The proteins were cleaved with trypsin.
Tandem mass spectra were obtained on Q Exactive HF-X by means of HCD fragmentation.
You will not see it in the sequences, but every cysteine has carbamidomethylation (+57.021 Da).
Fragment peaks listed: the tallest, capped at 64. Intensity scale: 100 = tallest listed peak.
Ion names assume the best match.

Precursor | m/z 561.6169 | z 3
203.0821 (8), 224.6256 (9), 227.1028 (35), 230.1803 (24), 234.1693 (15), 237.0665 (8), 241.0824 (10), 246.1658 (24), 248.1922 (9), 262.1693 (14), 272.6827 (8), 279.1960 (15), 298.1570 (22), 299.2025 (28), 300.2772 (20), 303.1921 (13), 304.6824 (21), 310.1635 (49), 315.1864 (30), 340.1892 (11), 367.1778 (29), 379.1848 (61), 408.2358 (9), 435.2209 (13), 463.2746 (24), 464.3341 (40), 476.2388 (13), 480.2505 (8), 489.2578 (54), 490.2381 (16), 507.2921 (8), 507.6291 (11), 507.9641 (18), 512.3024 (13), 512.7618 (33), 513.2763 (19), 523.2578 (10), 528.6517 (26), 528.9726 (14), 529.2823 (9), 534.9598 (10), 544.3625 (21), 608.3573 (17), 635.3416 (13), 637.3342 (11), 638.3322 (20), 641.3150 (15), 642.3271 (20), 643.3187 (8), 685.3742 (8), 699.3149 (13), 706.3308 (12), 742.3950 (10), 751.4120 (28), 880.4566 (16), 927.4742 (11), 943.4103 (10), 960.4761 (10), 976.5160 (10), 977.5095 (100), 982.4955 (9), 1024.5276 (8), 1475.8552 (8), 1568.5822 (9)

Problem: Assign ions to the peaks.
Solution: 279.1960 = y2 +QK(+4.03), 408.2358 = y3 +E, 638.3322 = y5 +TE, 751.4120 = y6 +L, 880.4566 = y7 +E, 977.5095 = y8 +P, 489.2578 = y8^2, 310.1635 = b2 +R(+6.02)M(+15.99), 706.3308 = b5 +S(+79.97)PK(+4.03), 523.2578 = b8^2 +PEL, 262.1693 = y2-NH3, 960.4761 = y8-NH3, 480.2505 = y8-H2O^2, 246.1658 = b2-CH4SO, 379.1848 = b3-H3PO4, 476.2388 = b4-H3PO4, 608.3573 = b5-H3PO4, 304.6824 = b5-H3PO4^2, 699.3149 = int(PELTEE)

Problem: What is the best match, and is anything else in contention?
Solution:
1. R(+6.02)M(+15.99)S(+79.97)PK(+4.03)PELTEEQK(+4.03) (confidence 99%)